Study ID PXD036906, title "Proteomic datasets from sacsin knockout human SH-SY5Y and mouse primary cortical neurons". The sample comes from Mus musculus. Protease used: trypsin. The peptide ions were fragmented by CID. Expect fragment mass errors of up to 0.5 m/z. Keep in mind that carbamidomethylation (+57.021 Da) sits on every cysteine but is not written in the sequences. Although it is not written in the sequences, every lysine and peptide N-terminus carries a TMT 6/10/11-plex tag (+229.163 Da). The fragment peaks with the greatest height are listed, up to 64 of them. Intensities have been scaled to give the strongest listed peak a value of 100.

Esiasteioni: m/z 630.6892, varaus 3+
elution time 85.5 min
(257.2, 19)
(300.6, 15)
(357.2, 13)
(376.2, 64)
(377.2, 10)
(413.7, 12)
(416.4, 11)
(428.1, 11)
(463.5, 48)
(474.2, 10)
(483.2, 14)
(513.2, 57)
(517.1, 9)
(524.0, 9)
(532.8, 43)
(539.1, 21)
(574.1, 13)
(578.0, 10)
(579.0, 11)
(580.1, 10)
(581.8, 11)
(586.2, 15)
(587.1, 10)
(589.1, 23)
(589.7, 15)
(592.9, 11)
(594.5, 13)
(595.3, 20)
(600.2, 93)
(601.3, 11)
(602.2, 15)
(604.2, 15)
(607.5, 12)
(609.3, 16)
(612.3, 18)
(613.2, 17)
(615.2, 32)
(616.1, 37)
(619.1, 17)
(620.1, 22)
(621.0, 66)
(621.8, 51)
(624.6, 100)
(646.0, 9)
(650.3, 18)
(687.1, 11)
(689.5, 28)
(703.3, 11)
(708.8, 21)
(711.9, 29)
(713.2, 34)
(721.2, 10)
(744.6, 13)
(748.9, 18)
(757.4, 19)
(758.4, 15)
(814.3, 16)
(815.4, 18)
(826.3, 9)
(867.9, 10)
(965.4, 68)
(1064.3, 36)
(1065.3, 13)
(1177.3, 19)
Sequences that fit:
* WAESFDVLLSHK - 99%
Mods: only the fixed ones
Formula: C83[13C]8H138N18[15N]2O23
Monoisotopic mass: 1889.0453 Da
Precursor error: +0.3 ppm
Cleavages seen: 8 of 11
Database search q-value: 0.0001
Protein match: Regulator of G-protein signaling 8 (Rgs8, Q8BXT1)
Residues: 53-64
Residues the ladder does not order: W1-E3, F5-D6
Ions assigned:
(257.2, 19) <y2++>
(300.6, 15) <y3++>
(357.2, 13) <y4++>
(376.2, 64) <y1+>
(377.2, 10) <y1+ iso1>
(413.7, 12) <y5++>
(416.4, 11) <?>
(428.1, 11) <?>
(463.5, 48) <y6++>
(474.2, 10) <b6-H2O++>
(483.2, 14) <b6++>
(513.2, 57) <y2+>
(517.1, 9) <?>
(524.0, 9) <?>
(532.8, 43) <b7++>
(539.1, 21) <?>
(574.1, 13) <?>
(578.0, 10) <?>
(579.0, 11) <?>
(580.1, 10) <?>
(581.8, 11) <?>
(586.2, 15) <?>
(587.1, 10) <?>
(589.1, 23) <b8++>
(589.7, 15) <?>
(592.9, 11) <?>
(594.5, 13) <y8++>
(595.3, 20) <?>
(600.2, 93) <y3+>
(601.3, 11) <y3+ iso1>
(602.2, 15) <?>
(604.2, 15) <?>
(607.5, 12) <?>
(609.3, 16) <?>
(612.3, 18) <?>
(613.2, 17) <?>
(615.2, 32) <?>
(616.1, 37) <b3+>
(619.1, 17) <?>
(620.1, 22) <?>
(621.0, 66) <?>
(621.8, 51) <?>
(624.6, 100) <parent-H2O+++>
(646.0, 9) <b9++>
(650.3, 18) <?>
(687.1, 11) <?>
(689.5, 28) <b10++>
(703.3, 11) <b4+>
(708.8, 21) <?>
(711.9, 29) <?>
(713.2, 34) <y4+>
(721.2, 10) <?>
(744.6, 13) <?>
(748.9, 18) <b11-H2O++>
(757.4, 19) <?>
(758.4, 15) <?>
(814.3, 16) <?>
(815.4, 18) <?>
(826.3, 9) <y5+>
(867.9, 10) <?>
(965.4, 68) <b6+>
(1064.3, 36) <b7+>
(1065.3, 13) <b7+ iso1>
(1177.3, 19) <b8+>